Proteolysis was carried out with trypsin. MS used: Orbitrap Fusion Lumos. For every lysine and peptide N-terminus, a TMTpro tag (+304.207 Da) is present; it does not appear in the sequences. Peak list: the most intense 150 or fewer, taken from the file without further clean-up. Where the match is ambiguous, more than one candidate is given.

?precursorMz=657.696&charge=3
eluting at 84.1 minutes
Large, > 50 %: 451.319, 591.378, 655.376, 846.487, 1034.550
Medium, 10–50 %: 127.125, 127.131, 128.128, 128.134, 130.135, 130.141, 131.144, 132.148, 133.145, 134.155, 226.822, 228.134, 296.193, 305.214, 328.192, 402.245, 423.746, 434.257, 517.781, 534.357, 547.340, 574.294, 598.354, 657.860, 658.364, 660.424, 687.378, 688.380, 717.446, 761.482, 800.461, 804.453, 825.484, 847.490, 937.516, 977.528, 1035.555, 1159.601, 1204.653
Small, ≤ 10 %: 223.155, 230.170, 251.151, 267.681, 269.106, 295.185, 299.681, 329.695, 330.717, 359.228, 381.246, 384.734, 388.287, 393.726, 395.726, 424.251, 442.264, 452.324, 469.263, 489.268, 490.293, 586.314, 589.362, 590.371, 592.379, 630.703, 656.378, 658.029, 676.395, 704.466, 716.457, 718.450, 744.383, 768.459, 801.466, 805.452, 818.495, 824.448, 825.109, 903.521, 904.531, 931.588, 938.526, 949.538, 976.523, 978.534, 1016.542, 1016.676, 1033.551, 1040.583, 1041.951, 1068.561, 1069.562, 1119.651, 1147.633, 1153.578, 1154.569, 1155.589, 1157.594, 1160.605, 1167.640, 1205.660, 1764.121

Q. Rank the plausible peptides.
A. {"ANVSQVMHIIGDVAGR": "near certain"}

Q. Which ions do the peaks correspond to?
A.
mz,ion
130.14,reporter ion
687.38,y7
130.14,reporter ion
128.13,reporter ion
128.13,reporter ion
127.13,reporter ion
133.15,reporter ion
127.13,reporter ion
131.14,reporter ion
804.45,b5
800.46,y8
132.15,reporter ion
134.16,reporter ion
305.21,whole tag
228.13,int. VAG
402.25,y4
937.52,y9
688.38,y7+i
574.29,y6
903.52,b6
1016.54,b7-H2O
589.36,b3
490.29,b2
586.31,b8^2
676.40,b4
938.53,y9+i
801.47,y8+i
805.45,b5+i
1068.56,y10
469.26,y9^2
904.53,b6+i
1167.64,y11
Probably mixed in: EILGEMGLGLGM[Oxidation]K [z=3] - y1 451.32, b2 547.34, y2 598.35, y3 655.38, b3 660.42, b4 717.45, y4 768.46, y5 825.48, b5 846.49, b6 977.53, b7 1034.55, b8 1147.63, b9 1204.65